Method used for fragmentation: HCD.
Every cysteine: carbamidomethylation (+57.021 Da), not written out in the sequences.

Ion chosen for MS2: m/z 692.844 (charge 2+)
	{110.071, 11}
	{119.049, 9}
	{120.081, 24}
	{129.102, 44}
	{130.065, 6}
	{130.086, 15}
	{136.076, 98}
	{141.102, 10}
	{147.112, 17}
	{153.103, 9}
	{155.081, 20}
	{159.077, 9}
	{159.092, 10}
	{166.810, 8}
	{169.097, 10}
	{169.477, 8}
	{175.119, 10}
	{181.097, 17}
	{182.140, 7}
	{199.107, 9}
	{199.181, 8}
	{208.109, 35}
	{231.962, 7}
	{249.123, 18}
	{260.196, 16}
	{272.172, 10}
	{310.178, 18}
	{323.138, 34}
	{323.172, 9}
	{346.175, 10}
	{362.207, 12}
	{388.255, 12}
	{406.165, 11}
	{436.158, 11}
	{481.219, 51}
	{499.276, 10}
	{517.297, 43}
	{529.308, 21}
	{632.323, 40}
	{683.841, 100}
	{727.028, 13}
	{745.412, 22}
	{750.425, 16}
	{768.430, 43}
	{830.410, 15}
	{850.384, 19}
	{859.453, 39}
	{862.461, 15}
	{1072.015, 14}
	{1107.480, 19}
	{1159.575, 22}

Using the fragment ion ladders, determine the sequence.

The 2+ precursor ion, m/z 692.844, has neutral mass 1383.673 Da.

Series: y; read from: C-terminus; start: water plus a proton (19.018):
y1 147.112: +128.094 = K
y2 260.196: +113.084 = L/I
y3 388.255: +128.059 = Q
y4 517.297: +129.042 = E
y5 632.323: +115.026 = D
y6 745.412: +113.089 = L/I
y7 859.453: +114.041 = N
y9 1159.575: +300.122 = a gap that fits H + Y, or N + W (order open)
Difference between MH+ and the last y ion: 225.11 = a gap that fits P + Q (order open)

That gives <225.11><300.122>NLDEQLK; these steps do not settle the rest. L stands for leucine or isoleucine, which have the same mass.

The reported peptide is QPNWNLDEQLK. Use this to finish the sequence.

QP weighs 225.111, for the gap of 225.11.
NW weighs 300.122, for the gap of 300.122.
The peptide's calculated mass is 1383.678 Da.

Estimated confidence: 0.99
Peak labels: 129.102 (y1-H2O), 130.086 (y1-NH3), 147.112 (y1), 159.092 (imm W), 208.109 (b2-H2O), 260.196 (y2), 323.138 (b3-NH3), 388.255 (y3), 517.297 (y4), 632.323 (y5), 683.841 (precursor-H2O²⁺), 745.412 (y6), 850.384 (b7-H2O), 859.453 (y7), 1107.480 (b9-H2O), 1159.575 (y9)